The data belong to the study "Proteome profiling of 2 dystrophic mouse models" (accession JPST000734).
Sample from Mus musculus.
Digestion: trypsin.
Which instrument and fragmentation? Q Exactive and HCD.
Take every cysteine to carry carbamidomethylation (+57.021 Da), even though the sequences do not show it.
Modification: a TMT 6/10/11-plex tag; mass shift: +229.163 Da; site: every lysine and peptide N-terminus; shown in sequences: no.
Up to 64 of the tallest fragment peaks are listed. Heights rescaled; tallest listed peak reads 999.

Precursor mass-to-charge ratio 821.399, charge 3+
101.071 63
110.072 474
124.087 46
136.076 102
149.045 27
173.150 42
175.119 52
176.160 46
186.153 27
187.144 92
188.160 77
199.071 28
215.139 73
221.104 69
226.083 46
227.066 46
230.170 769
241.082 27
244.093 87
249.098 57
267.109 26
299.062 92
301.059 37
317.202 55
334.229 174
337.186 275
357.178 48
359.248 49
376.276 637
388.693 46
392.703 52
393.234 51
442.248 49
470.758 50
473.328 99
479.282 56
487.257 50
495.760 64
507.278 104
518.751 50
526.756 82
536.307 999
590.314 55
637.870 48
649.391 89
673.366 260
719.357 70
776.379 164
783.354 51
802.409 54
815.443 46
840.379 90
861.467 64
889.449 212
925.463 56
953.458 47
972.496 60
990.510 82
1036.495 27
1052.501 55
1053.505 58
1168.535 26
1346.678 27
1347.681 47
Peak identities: y1 +K at 376.276, y2 +C at 536.307, y3 +H at 673.366, y3++ at 337.186, y4 +E at 802.409, y5 +S at 889.449, y6 +Y at 1052.501, y6++ at 526.756, b1 +S at 317.202, b2 +W(kyn) at 507.278, b4 +M(ox)E at 783.354, b5 +G at 840.379, b6 +L at 953.458, y1-NH3 at 359.248, y4-H2O++ at 392.703, b3-CH4SO at 590.314, b4-CH4SO at 719.357, b5-CH4SO at 776.379, b7-CH4SO at 990.510, b7-H2O at 1036.495, b10-CH4SO at 1346.678, a2 at 479.282, a6 at 925.463, int. LT-CO at 187.144, int. LT at 215.139, int. QD at 244.093, int. EH-H2O at 249.098, int. EH at 267.109, int. LQD at 357.178, imm Q at 101.071, imm H at 110.072, imm Y at 136.076, whole tag at 230.170, y6 M+1 at 1053.505
Top hit: SW(kyn)M(ox)EGLTLQDYSEHCK 90%
Mods: oxidation to kynurenine on W2 and oxidation on M3; Intensity explained: 76%; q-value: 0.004; Protein match: 26S proteasome non-ATPase regulatory subunit 14 (Psmd14, O35593); Position in protein: 224-239; Organism: Mus musculus; Measured neutral mass: 2461.175 Da